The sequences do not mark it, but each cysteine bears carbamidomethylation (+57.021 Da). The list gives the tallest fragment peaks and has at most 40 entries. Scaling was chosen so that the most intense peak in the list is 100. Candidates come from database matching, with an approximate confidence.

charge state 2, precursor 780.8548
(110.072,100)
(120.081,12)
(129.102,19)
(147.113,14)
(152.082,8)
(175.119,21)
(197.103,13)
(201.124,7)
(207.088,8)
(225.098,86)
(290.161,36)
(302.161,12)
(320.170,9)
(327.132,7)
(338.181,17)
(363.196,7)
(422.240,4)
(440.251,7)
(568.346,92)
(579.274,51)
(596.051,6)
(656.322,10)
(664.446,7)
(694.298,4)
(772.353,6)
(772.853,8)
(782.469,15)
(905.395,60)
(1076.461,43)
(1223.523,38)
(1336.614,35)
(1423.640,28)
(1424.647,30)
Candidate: HSLFGNPNDSETSR 99%
Modifications: none | Calculated mass: 1559.6964 Da | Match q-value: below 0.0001 | Observed mass: 1559.695 Da
Interpreted peaks:
y1+	175.119
y3+	363.196
y5+	579.274
y6+	694.298
y8+	905.395
y10+	1076.461
y11+	1223.523
y12+	1336.614
y13+	1423.640
b2+	225.098
b3+	338.181
b6+	656.322
b2-H2O+	207.088
b3-H2O+	320.170
a2+	197.103
internal-SL	201.124
internal-PND	327.132
H immonium	110.072
F immonium	120.081
y13+ isotope	1424.647

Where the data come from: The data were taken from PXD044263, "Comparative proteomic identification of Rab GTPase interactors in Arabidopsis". The sample was prepared from Arabidopsis thaliana. Experimental condition: strain: Col-0; material: roots; treatment: naphthyl acetic acid; dose: 5 µM; time: 3 days after treatment (17 days growth); medium: 0.3x Murashige and Skoog, 1% sucrose, liquid; extract: anti-GFP co-immunoprecipitation of crosslinked microsomes. Cleaved with trypsin. These spectra were measured on Q Exactive.